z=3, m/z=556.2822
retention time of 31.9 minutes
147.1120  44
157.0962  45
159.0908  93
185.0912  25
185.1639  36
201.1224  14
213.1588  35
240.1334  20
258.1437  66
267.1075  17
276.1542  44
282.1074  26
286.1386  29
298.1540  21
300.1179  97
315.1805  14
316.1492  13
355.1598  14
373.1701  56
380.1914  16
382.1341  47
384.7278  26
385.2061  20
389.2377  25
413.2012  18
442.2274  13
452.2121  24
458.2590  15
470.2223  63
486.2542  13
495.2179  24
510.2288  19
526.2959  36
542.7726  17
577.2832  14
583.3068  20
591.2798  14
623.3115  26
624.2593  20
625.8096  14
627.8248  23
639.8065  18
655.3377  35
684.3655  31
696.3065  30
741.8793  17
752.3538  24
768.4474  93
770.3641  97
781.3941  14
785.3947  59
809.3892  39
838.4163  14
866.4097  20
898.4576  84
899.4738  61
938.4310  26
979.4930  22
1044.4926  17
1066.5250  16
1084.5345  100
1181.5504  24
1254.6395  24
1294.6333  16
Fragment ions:
y1 +K	147.1120
y2 +E	276.1542
y3 +I	389.2377
y4 +H	526.2959
y5 +E	655.3377
y6 +D	770.3641
y7 +K	898.4576
y8 +W	1084.5345
y8²⁺	542.7726
y10 +GI	1254.6395
y10²⁺	627.8248
y11²⁺ +L	684.3655
y12²⁺ +D	741.8793
y13²⁺ +S	785.3947
b2 +PS	185.0912
b3 +D	300.1179
b4 +L	413.2012
b5 +G	470.2223
b6 +I	583.3068
b11²⁺	639.8065
y2-H2O	258.1437
y6-H2O	752.3538
y8-H2O	1066.5250
b3-H2O	282.1074
b5-H2O	452.2121
a2	157.0962
a4	385.2061
a5	442.2274
internal EH	267.1075
internal DLG	286.1386
internal WK	315.1805
internal SDL	316.1492
internal KDE-H2O	355.1598
internal KDE	373.1701
internal EHI	380.1914
internal DEH	382.1341
internal DEHI	495.2179
internal KDEH	510.2288
Imm-W	159.0908
Best candidate: PSDLGIWKDEHIEK
Estimated probability: 99%
PTMs: none
Calculated mass: 1665.8362 Da
Mass error: -6.9 ppm
Cleavages seen: 13 of 13
Taxon: Flavobacterium johnsoniae
Precursor neutral mass: 1665.825 Da
Peptide ends: one end was not made by the enzyme
Residues the ladder does not order: none

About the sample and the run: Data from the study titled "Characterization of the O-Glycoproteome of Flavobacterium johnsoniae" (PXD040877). Source species: Flavobacterium johnsoniae UW101. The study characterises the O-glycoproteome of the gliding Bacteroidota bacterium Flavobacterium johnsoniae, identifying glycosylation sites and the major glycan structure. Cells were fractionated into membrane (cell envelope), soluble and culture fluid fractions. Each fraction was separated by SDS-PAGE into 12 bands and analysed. Sample details: strain: UW101; material: soluble fraction; extract: SDS-PAGE gel bands, trypsin digest. Protease: trypsin. These spectra were measured on Orbitrap Fusion Lumos.